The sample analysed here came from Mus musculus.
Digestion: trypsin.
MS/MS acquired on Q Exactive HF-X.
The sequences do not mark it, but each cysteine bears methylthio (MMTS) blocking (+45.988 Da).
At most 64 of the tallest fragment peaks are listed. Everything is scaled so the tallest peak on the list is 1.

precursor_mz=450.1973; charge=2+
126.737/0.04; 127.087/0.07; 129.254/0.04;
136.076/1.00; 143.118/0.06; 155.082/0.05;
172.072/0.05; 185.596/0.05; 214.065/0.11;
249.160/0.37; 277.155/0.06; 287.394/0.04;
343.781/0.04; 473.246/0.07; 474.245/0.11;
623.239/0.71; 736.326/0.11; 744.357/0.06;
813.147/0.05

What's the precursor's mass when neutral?
Multiplying (m/z − 1.00728) by 2 gives a neutral mass of 898.380 Da.

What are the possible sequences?
1) YLCQNGR (confidence 95%)

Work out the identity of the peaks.
474.245,y4
623.239,y5
736.326,y6
277.155,b2
249.160,a2
172.072,internal NG
136.076,imm Y